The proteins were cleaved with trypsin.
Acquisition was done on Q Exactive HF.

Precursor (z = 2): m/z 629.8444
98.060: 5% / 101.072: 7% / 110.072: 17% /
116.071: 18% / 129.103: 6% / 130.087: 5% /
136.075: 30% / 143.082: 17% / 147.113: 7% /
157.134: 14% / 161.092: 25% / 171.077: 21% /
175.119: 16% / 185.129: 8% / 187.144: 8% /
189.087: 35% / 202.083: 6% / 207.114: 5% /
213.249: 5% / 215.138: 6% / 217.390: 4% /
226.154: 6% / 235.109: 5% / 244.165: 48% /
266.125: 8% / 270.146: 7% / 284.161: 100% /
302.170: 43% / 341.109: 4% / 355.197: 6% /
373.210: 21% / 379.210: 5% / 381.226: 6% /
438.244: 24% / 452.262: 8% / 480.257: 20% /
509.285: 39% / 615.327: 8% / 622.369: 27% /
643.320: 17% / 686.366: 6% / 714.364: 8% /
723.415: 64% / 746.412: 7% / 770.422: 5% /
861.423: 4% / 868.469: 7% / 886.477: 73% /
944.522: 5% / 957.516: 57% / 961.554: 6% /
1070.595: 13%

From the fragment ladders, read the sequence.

Taking the precursor at m/z 629.8444 with its charge of 2+, we get a neutral mass of 1257.674 Da.

With water plus a proton (19.018) as the starting point, the y ladder from the C-terminus reads:
y1 147.113: +128.095 = K
y2 244.165: +97.052 = P
y3 381.226: +137.061 = H
y4 438.244: +57.018 = G
y5 509.285: +71.041 = A
y6 622.369: +113.084 = L/I
y7 723.415: +101.046 = T
y8 886.477: +163.062 = Y
y9 957.516: +71.039 = A
y10 1070.595: +113.079 = L/I
How far from the last y ion to MH+? 188.09 = a gap, perhaps S + T

b series, read from the N-terminus, beginning at a proton (1.007):
b2 189.087: +188.080 = a gap, perhaps G + M, or S + T
b3 302.170: +113.083 = L/I
b4 373.210: +71.040 = A

Sequence with mass gaps: {188.080}LAYTLAGHPK. Any L could be I.

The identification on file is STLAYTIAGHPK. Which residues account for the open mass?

188.080 Da is ST, whose residues add up to 188.080.
Peptide mass: 1257.672 Da (calculated).

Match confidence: 99%
Explained peaks:
147.113: y1+
244.165: y2+
381.226: y3+
438.244: y4+
509.285: y5+
622.369: y6+
723.415: y7+
886.477: y8+
957.516: y9+
1070.595: y10+
189.087: b2+
302.170: b3+
373.210: b4+
129.103: y1-H2O+
130.087: y1-NH3+
226.154: y2-H2O+
868.469: y8-H2O+
171.077: b2-H2O+
284.161: b3-H2O+
355.197: b4-H2O+
161.092: a2+
157.134: internal LA-CO
185.129: internal LA
187.144: internal TL-CO
207.114: internal AY-CO
215.138: internal TL
235.109: internal AY
266.125: internal AGH
379.210: internal IAGH
110.072: immonium H
136.075: immonium Y